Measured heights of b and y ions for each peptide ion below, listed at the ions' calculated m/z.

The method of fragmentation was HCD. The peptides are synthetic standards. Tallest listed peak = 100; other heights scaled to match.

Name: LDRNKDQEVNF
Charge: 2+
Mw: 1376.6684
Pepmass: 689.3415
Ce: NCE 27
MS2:
(166.086,6%) = y1
(229.118,2%) = b2
(280.129,50%) = y2
(371.696,2%) = b6++
(379.198,9%) = y3
(385.219,7%) = b3
(435.725,6%) = b7++
(499.262,5%) = b4
(500.246,31%) = b8++
(508.240,3%) = y4
(549.781,96%) = b9++
(575.286,18%) = y9++
(606.802,100%) = b10++
(627.357,17%) = b5
(632.799,3%) = y10++
(636.299,9%) = y5
(742.384,31%) = b6
(870.443,18%) = b7
(993.464,3%) = y8
(999.485,40%) = b8
(1098.554,63%) = b9
END

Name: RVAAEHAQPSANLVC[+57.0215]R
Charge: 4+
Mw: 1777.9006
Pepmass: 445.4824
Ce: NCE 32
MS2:
(175.119,15%) = y1
(217.613,3%) = y3++
(274.155,2%) = y4++
(327.214,1%) = b3
(332.680,20%) = b6++
(335.150,82%) = y2
(349.849,4%) = b10+++
(368.198,22%) = b7++
(398.251,2%) = b4
(432.228,100%) = b8++
(434.218,75%) = y3
(480.754,4%) = b9++
(524.270,18%) = b10++
(527.294,10%) = b5
(547.302,21%) = y4
(558.285,1%) = y10++
(559.789,14%) = b11++
(616.810,37%) = b12++
(661.345,12%) = y5
(664.353,8%) = b6
(673.352,4%) = b13++
(732.382,7%) = y6
(735.390,13%) = b7
(863.448,33%) = b8
END

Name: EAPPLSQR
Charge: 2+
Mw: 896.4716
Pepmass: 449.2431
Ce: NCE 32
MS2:
(175.119,4%) = y1
(201.087,4%) = b2
(300.677,36%) = y5++
(303.178,2%) = y2
(349.203,100%) = y6++
(390.210,13%) = y3
(503.294,12%) = y4
(600.346,75%) = y5
(697.399,20%) = y6
END

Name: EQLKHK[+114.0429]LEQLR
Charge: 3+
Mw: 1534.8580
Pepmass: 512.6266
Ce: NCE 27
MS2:
(175.119,8%) = y1
(258.108,18%) = b2
(288.203,4%) = y2
(371.193,2%) = b3
(416.262,15%) = y3
(439.746,7%) = b6++
(450.767,28%) = y6++
(496.288,6%) = b7++
(519.296,55%) = y7++
(545.304,40%) = y4
(560.809,2%) = b8++
(583.344,51%) = y8++
(636.346,4%) = b5
(639.886,100%) = y9++
(658.388,41%) = y5
(681.380,2%) = b10++
(703.915,5%) = y10++
(900.526,12%) = y6
(1037.585,3%) = y7
END

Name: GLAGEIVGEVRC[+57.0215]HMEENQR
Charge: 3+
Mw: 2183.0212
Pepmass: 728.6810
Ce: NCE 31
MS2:
(171.113,43%) = b2
(175.119,9%) = y1
(242.150,12%) = b3
(299.171,5%) = b4
(303.178,2%) = y2
(417.220,7%) = y3
(428.214,14%) = b5
(541.298,5%) = b6
(546.263,7%) = y4
(630.272,2%) = y9++
(640.366,2%) = b7
(675.306,7%) = y5
(679.806,26%) = y10++
(689.848,2%) = b13++
(744.328,6%) = y11++
(772.838,92%) = y12++
(806.346,6%) = y6
(822.372,100%) = y13++
(878.914,70%) = y14++
(943.436,22%) = y15++
(971.947,81%) = y16++
(1007.465,74%) = y17++
END

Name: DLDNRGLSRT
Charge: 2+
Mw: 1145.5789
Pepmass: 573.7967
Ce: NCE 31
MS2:
(120.066,4%) = y1
(229.118,7%) = b2
(344.145,2%) = b3
(363.199,6%) = y3
(402.228,100%) = y7++
(459.741,5%) = y8++
(476.283,2%) = y4
(514.268,20%) = b9++
(516.283,71%) = y9++
(533.304,13%) = y5
(614.289,4%) = b5
(784.395,8%) = b7
(871.427,5%) = b8
END

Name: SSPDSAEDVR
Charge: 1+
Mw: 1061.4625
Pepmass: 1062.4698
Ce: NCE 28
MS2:
(175.119,13%) = y1
(274.187,100%) = y2
(389.214,8%) = y3
(589.294,2%) = y5
(674.263,1%) = b7
(676.326,50%) = y6
(789.290,2%) = b8
(888.406,4%) = y8
END

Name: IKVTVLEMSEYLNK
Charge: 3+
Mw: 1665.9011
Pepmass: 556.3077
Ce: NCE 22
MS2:
(147.113,7%) = y1
(242.186,8%) = b2
(261.156,20%) = y2
(269.155,2%) = y4++
(327.731,9%) = b6++
(333.676,1%) = y5++
(341.255,2%) = b3
(374.240,13%) = y3
(377.193,19%) = y6++
(392.252,25%) = b7++
(442.302,3%) = b4
(442.713,38%) = y7++
(457.773,11%) = b8++
(501.289,7%) = b9++
(507.234,8%) = y8++
(537.303,37%) = y4
(541.371,30%) = b5
(563.776,11%) = y9++
(565.810,4%) = b10++
(613.310,2%) = y10++
(647.342,2%) = b11++
(654.455,24%) = b6
(666.346,32%) = y5
(703.884,2%) = b12++
(713.368,3%) = y12++
(753.378,100%) = y6
(760.905,2%) = b13++
(777.416,5%) = y13++
(783.497,62%) = b7
(884.418,50%) = y7
(914.538,11%) = b8
(1001.570,2%) = b9
(1013.461,20%) = y8
(1126.545,1%) = y9
(1130.613,2%) = b10
(1293.676,2%) = b11
END

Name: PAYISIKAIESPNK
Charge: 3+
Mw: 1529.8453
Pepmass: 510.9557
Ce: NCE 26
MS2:
(147.113,20%) = y1
(169.097,58%) = b2
(261.156,4%) = y2
(332.160,31%) = b3
(344.187,2%) = y6++
(358.208,14%) = y3
(379.706,4%) = y7++
(387.231,3%) = b7++
(422.750,25%) = b8++
(443.753,25%) = y8++
(445.245,43%) = b4
(479.292,7%) = b9++
(500.295,6%) = y9++
(532.277,18%) = b5
(543.813,33%) = b10++
(574.283,32%) = y5
(587.329,5%) = b11++
(600.353,31%) = y11++
(635.856,3%) = b12++
(645.361,9%) = b6
(681.885,100%) = y12++
(687.367,23%) = y6
(692.877,4%) = b13++
(717.404,76%) = y13++
(758.404,40%) = y7
(773.456,5%) = b7
(844.493,2%) = b8
(886.499,8%) = y8
(1086.619,6%) = b10
END